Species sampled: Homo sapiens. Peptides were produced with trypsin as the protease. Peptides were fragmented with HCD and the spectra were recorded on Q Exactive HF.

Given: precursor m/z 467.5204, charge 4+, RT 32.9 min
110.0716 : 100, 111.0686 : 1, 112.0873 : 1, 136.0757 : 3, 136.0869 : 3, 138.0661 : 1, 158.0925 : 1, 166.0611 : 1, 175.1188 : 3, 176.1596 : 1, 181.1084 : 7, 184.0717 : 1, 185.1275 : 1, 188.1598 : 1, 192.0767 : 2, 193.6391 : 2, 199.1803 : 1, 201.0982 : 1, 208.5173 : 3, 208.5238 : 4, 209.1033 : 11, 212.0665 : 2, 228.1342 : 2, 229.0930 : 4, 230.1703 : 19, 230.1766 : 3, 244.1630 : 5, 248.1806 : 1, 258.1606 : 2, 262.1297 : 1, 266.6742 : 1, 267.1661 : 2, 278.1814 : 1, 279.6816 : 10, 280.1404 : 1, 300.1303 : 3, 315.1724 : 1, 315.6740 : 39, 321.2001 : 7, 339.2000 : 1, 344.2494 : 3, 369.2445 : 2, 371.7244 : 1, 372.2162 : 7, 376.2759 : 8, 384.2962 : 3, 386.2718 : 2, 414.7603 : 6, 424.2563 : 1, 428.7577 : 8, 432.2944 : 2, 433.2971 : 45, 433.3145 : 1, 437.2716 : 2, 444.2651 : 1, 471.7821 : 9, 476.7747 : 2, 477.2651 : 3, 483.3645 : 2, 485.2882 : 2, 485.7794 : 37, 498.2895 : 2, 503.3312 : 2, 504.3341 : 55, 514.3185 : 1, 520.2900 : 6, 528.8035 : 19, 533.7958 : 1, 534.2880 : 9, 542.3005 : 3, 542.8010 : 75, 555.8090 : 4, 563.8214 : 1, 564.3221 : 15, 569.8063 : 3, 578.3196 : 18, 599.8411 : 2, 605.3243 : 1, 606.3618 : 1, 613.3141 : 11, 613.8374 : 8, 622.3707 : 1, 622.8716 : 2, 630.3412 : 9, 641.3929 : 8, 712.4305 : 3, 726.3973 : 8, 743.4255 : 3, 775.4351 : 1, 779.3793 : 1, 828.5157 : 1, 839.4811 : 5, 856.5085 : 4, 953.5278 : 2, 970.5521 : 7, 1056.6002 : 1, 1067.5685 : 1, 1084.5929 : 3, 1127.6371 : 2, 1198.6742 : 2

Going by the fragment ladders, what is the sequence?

The neutral mass of the precursor (m/z 467.5204, 4+) is 1866.052 Da.

The y series is read from the C-terminus and starts from water plus a proton (19.018):
y1 376.2759: +357.2581 = K(+229.16)
y2 433.2971: +57.0212 = G
y3 504.3341: +71.0370 = A
y4 641.3929: +137.0588 = H
y5 712.4305: +71.0376 = A
End of the y ladder to MH+: 1154.63 = residues not identified by this step

b series, N-terminal residue first, counted from a proton (1.007):
b1 386.2718: +385.2645 = R with the terminal +229.16
b3 630.3412: +244.0694 = tentatively D + E, or M(+15.99) + P, order unknown
b4 743.4255: +113.0843 = L/I
b5 856.5085: +113.0830 = L/I
b6 970.5521: +114.0436 = N
b7 1084.5929: +114.0408 = N

Given the precursor mass, the b ion at 1084.5929 and the y ion at 712.4305 break bonds that are 71.04 apart: A

Putting the steps together: [+229.1629]-R{244.0694}LLNNAAHAGK[+229.1629]. This is not a full sequence. Any L could be I.

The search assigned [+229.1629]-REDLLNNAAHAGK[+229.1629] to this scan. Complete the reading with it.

244.0694 Da is ED, whose residues add up to 244.070.
Calculated mass 1866.048 Da; observed 1866.052 Da.

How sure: almost certain, 99%
What each peak is: 110.0716: immonium H, 542.8010: b7++, 504.3341: y3, 433.2971: y2, 315.6740: b3++, 485.7794: b6++, 230.1703: intact tag, 578.3196: b8++, 613.3141: b3-NH3, 209.1033: int AH, 534.2880: b7-NH3++, 630.3412: b3, 376.2759: y1, 726.3973: b4-NH3, 641.3929: y4, 428.7577: b5++, 613.8374: b9++, 321.2001: y4++, 970.5521: b6, 181.1084: int AH-CO, 372.2162: b4++, 839.4811: b5-NH3, 229.0930: int NN, 856.5085: b5, 477.2651: b6-NH3++, 743.4255: b4, 1084.5929: b7, 569.8063: b8-NH3++, 712.4305: y5, 300.1303: int NNA, 258.1606: b2++, 953.5278: b6-NH3, 498.2895: b2-NH3, 193.6391: b1++, 228.1342: int LN, 476.7747: b6-H2O++, 386.2718: b1, 828.5157: a5, 280.1404: int AAH, 533.7958: b7-H2O++, 112.0873: immonium R-NH3, 605.3243: b9-NH3++, 201.0982: int NN-CO, 1056.6002: a7, 1067.5685: b7-NH3